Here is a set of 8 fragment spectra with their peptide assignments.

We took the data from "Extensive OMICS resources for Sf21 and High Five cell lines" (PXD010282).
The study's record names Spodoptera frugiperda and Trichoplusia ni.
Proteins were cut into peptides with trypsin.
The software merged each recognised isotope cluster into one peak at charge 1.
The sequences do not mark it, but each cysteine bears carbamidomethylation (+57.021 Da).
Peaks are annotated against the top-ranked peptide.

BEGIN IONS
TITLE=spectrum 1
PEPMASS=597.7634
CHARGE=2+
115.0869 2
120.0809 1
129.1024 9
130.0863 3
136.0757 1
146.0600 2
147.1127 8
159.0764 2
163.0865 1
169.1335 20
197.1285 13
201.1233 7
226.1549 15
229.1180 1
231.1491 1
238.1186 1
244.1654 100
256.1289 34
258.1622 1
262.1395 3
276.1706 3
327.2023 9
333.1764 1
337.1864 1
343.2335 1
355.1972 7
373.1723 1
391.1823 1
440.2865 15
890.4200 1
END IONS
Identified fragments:
147.11: y1 +K
262.14: y2 +D
391.18: y3 +E
229.12: b2 +DI
129.10: y1-H2O
130.09: y1-NH3
373.17: y3-H2O
201.12: a2
Proposed peptide: DIM(+15.99)EDAIEDK
Assignment confidence: fairly high
Modifications: oxidation on M3
Bond coverage: 4 of 9

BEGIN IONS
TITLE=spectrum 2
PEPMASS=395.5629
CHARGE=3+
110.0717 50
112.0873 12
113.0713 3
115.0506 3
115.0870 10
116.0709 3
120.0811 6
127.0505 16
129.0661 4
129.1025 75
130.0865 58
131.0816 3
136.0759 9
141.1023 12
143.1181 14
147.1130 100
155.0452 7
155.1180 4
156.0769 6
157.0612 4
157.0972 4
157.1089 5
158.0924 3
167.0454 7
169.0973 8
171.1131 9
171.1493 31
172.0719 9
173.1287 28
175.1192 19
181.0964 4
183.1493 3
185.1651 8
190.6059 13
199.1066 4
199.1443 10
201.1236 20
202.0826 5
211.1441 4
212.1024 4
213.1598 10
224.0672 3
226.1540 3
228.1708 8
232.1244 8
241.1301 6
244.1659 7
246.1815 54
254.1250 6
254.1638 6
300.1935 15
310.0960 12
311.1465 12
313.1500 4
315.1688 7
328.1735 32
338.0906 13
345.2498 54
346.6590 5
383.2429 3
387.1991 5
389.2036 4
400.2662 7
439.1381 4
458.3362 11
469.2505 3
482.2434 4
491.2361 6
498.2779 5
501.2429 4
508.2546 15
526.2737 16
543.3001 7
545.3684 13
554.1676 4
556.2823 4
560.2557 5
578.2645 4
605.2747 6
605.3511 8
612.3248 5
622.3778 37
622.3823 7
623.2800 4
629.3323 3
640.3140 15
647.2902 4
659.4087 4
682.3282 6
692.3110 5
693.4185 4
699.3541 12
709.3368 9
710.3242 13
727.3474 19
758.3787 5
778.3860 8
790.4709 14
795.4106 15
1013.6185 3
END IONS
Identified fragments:
147.11: y1 +K
246.18: y2 +V
345.25: y3 +V
173.13: y3++
458.34: y4 +I
545.37: y5 +S
659.41: y6 +N
1013.62: y9 +RPT
172.07: b2 +GN
328.17: b3 +R
526.27: b5 +PT
640.31: b6 +N
727.35: b7 +S
129.10: y1-H2O
130.09: y1-NH3
228.17: y2-H2O
155.05: b2-NH3
311.15: b3-NH3
156.08: b3-NH3++
709.34: b7-H2O
710.32: b7-NH3
498.28: a5
612.32: a6
699.35: a7
171.11: PT-CO internal
171.15: VV-CO internal
181.10: PT-H2O internal
185.17: IV-CO internal
199.11: PT internal
199.14: VV internal
201.12: SI internal
202.08: NS internal
213.16: IV internal
254.16: RP internal
300.19: SIV internal
313.15: PTN internal
315.17: NSI internal
469.25: NRPT internal
112.09: Imm-R-NH3
Proposed peptide: GNRPTNSIVVK
Assignment confidence: high
Modifications: none
Bond coverage: 8 of 10

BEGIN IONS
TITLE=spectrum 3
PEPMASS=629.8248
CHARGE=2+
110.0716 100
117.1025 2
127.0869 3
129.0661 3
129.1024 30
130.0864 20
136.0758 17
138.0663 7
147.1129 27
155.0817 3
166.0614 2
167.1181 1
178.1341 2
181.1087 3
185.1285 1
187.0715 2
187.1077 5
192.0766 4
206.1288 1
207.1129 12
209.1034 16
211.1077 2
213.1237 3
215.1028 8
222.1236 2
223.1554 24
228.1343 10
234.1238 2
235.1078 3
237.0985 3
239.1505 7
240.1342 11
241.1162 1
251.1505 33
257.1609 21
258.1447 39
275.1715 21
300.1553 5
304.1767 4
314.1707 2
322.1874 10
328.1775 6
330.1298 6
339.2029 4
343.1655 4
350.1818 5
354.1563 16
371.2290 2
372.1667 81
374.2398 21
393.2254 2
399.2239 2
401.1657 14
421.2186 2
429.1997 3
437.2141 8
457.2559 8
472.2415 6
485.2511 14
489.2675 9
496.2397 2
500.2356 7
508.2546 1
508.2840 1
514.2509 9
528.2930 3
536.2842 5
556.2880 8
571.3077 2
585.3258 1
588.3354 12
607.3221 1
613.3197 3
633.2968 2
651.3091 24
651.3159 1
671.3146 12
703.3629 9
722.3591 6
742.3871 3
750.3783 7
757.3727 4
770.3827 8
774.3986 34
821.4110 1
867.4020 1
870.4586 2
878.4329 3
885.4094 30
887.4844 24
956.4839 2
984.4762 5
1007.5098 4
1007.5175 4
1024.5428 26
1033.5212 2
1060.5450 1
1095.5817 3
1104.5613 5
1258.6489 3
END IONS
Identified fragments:
147.11: y1 +K
275.17: y2 +Q
374.24: y3 +V
489.27: y4 +D
588.34: y5 +V
703.36: y6 +D
774.40: y7 +A
887.48: y8 +L
1024.54: y9 +H
1095.58: y10 +A
235.11: b2 +YA
372.17: b3 +H
485.25: b4 +L
556.29: b5 +A
671.31: b6 +D
770.38: b7 +V
885.41: b8 +D
984.48: b9 +V
129.10: y1-H2O
130.09: y1-NH3
257.16: y2-H2O
258.14: y2-NH3
472.24: y4-NH3
571.31: y5-NH3
757.37: y7-NH3
870.46: y8-NH3
1007.52: y9-NH3
354.16: b3-H2O
867.40: b8-H2O
207.11: a2
457.26: a4
528.29: a5
742.39: a7
956.48: a9
1258.65: parent
181.11: AH-CO internal
185.13: LA internal
187.07: AD internal
187.11: DV-CO internal
209.10: AH internal
215.10: DV internal
223.16: HL-CO internal
228.13: VQ internal
251.15: HL internal
300.16: LAD internal
314.17: VDV internal
322.19: AHL internal
330.13: DVD internal
393.23: AHLA internal
399.22: LADV internal
401.17: ADVD internal
429.20: DVDV internal
437.21: HLAD internal
110.07: Imm-H
136.08: Imm-Y
Proposed peptide: YAHLADVDVQK
Assignment confidence: high
Modifications: none
Bond coverage: 10 of 10

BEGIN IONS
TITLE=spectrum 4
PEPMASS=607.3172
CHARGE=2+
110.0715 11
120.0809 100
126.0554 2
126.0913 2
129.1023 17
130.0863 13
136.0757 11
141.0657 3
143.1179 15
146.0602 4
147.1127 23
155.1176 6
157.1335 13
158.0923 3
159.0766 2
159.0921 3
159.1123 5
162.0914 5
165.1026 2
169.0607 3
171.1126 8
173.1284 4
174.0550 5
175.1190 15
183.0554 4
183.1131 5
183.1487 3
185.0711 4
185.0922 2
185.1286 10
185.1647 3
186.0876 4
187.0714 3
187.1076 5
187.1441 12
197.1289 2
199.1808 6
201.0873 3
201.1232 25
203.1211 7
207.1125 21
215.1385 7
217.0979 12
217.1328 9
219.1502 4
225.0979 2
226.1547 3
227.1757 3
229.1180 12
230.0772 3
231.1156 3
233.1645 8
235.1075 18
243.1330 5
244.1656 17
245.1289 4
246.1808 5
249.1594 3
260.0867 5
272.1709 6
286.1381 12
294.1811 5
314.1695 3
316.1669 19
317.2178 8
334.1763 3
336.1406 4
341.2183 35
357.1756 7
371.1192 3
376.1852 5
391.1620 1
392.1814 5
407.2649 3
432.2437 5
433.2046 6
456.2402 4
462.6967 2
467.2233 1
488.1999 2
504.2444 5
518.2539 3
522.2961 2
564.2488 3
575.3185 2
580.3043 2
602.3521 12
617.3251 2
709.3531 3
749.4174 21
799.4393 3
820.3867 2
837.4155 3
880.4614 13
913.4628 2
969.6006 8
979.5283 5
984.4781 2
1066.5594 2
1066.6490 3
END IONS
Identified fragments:
147.11: y1 +K
246.18: y2 +V
317.22: y3 +A
432.24: y4 +D
602.35: y6 +GL
749.42: y7 +F
880.46: y8 +M
979.53: y9 +V
1066.56: y10 +S
235.11: b2 +FS
334.18: b3 +V
129.10: y1-H2O
130.09: y1-NH3
217.10: b2-H2O
316.17: b3-H2O
207.11: a2
286.14: GLD internal
357.18: GLDA internal
433.20: FGLD internal
120.08: Imm-F
Proposed peptide: FSVMFGLDAVK
Assignment confidence: high
Modifications: none
Bond coverage: 9 of 10

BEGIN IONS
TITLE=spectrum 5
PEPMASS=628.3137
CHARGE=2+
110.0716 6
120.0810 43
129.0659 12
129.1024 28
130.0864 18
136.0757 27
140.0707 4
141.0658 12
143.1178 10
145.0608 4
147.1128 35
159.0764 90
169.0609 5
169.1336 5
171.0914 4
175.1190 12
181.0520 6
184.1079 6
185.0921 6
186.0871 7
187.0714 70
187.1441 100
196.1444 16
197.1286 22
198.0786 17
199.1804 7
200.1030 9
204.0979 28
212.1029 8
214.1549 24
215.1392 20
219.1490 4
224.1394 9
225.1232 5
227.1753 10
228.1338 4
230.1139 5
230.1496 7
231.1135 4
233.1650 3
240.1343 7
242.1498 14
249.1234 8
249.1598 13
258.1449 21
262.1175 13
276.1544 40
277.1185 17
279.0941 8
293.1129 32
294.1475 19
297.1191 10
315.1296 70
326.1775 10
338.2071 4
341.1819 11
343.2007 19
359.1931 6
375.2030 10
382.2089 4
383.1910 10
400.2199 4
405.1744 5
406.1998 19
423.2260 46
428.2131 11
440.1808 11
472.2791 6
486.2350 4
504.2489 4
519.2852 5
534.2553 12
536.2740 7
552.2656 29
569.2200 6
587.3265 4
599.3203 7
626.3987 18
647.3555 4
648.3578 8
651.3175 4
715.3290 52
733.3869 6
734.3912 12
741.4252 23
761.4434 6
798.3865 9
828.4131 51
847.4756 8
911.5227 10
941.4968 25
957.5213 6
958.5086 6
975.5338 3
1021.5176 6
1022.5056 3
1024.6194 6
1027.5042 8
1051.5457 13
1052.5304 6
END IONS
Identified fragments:
147.11: y1 +K
276.15: y2 +E
423.23: y3 +F
552.27: y4 +E
715.33: y5 +Y
828.41: y6 +I
941.50: y7 +I
187.07: b2 +DA
315.13: b3 +Q
428.21: b4 +I
129.10: y1-H2O
130.09: y1-NH3
258.14: y2-H2O
406.20: y3-NH3
534.26: y4-H2O
1051.55: y8-H2O
1052.53: y8-NH3
169.06: b2-H2O
297.12: b3-H2O
159.08: a2
400.22: a4
199.18: II-CO internal
200.10: AQ internal
214.15: QI-CO internal
227.18: II internal
242.15: QI internal
249.12: EF-CO internal
277.12: EF internal
293.11: YE internal
440.18: YEF internal
569.22: YEFE internal
120.08: Imm-F
136.08: Imm-Y
Proposed peptide: DAQIIYEFEK
Assignment confidence: high
Modifications: none
Bond coverage: 8 of 9

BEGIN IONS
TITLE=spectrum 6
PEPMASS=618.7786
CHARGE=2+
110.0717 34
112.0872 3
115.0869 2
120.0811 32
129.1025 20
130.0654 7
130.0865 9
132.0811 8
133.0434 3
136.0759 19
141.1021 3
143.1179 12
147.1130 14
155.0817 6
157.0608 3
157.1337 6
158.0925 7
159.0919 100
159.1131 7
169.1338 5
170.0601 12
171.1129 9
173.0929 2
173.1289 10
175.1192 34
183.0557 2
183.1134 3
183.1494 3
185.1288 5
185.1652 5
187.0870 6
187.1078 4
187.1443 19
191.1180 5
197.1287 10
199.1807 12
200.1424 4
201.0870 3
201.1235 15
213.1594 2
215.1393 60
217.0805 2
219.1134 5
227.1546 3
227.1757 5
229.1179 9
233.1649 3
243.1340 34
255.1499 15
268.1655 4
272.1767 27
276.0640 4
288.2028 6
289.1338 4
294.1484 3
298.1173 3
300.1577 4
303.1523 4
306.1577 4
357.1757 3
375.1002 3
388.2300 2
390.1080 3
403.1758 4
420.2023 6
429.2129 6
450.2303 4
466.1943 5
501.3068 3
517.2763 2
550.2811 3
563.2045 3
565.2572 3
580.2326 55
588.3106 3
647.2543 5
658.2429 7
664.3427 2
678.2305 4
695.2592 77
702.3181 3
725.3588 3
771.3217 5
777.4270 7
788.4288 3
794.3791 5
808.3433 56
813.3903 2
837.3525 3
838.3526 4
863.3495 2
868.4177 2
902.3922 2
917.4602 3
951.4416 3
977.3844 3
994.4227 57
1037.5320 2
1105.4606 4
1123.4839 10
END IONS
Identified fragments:
175.12: y1 +R
306.16: y2 +M
420.20: y3 +N
580.23: y4 +C
695.26: y5 +D
808.34: y6 +I
994.42: y7 +W
243.13: b2 +LE
429.21: b3 +W
158.09: y1-NH3
289.13: y2-NH3
403.18: y3-NH3
563.20: y4-NH3
678.23: y5-NH3
1105.46: y8-H2O
215.14: a2
201.12: ID-CO internal
229.12: ID internal
276.06: DC internal
390.11: DCN internal
112.09: Imm-R-NH3
133.04: Imm-C(cam)
159.09: Imm-W
Proposed peptide: LEWIDCNMR
Assignment confidence: high
Modifications: only the fixed ones
Bond coverage: 7 of 8

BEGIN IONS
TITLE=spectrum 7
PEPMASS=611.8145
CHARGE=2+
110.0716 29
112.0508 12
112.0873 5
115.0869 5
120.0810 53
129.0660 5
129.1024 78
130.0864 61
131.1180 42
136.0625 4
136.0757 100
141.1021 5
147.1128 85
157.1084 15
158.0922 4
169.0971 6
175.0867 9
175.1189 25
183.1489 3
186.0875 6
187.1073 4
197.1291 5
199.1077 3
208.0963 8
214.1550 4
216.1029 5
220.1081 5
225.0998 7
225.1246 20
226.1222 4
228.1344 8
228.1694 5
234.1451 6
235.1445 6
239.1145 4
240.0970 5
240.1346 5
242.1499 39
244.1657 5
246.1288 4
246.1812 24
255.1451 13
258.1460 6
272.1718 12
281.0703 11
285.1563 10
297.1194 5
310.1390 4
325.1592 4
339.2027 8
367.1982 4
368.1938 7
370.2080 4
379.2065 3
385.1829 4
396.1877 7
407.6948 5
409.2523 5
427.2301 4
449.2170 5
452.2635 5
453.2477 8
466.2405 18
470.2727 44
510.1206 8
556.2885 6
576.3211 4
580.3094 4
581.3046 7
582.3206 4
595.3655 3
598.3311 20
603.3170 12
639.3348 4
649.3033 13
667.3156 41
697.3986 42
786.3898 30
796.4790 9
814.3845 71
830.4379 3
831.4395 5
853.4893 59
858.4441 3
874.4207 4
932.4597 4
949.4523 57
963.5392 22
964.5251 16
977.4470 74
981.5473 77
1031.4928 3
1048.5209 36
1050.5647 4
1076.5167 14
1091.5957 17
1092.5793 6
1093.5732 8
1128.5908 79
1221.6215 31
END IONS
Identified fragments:
147.11: y1 +K
246.18: y2 +V
466.24: b4
667.32: b6 +NS
814.38: b7 +F
407.69: b7++
977.45: b8 +Y
1076.52: b9 +V
129.10: y1-H2O
130.09: y1-NH3
228.17: y2-H2O
449.22: b4-NH3
649.30: b6-H2O
325.16: b6-H2O++
786.39: a7
949.45: a8
1048.52: a9
310.14: PPD internal
112.09: Imm-R-NH3
120.08: Imm-F
136.08: Imm-Y
Proposed peptide: RPPDNSFYVK
Assignment confidence: high
Modifications: none
Bond coverage: 5 of 9

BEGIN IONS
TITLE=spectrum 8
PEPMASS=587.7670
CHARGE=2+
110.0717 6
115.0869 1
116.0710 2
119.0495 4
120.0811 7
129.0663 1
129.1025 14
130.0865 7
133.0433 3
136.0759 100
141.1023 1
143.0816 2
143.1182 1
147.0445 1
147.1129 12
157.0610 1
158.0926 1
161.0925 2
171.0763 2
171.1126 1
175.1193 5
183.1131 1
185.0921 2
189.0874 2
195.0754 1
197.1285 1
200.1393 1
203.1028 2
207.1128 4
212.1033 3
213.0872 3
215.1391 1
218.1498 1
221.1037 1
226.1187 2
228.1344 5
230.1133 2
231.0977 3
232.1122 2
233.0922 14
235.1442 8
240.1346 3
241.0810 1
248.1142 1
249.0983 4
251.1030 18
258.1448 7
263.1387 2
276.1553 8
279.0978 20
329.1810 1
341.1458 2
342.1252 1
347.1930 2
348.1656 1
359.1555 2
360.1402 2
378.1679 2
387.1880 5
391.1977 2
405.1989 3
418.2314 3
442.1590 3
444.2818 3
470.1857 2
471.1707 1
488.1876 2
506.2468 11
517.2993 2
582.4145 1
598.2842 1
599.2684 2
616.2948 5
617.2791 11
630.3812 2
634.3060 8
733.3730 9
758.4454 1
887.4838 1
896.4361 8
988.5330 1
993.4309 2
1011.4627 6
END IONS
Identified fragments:
147.11: y1 +K
276.16: y2 +E
405.20: y3 +E
506.25: y4 +T
634.31: y5 +Q
733.37: y6 +V
896.44: y7 +Y
1011.46: y8 +D
279.10: b2 +YD
442.16: b3 +Y
129.10: y1-H2O
130.09: y1-NH3
258.14: y2-H2O
387.19: y3-H2O
616.29: y5-H2O
617.28: y5-NH3
251.10: a2
200.14: VQ-CO internal
203.10: TE-CO internal
212.10: QT-H2O internal
213.09: TE-H2O internal
228.13: VQ internal
230.11: QT internal
231.10: TE internal
235.14: YV-CO internal
263.14: YV internal
329.18: VQT internal
341.15: QTE-H2O internal
359.16: QTE internal
360.14: TEE internal
378.17: DYV internal
391.20: YVQ internal
136.08: Imm-Y
Proposed peptide: YDYVQTEEK
Assignment confidence: high
Modifications: none
Bond coverage: 8 of 8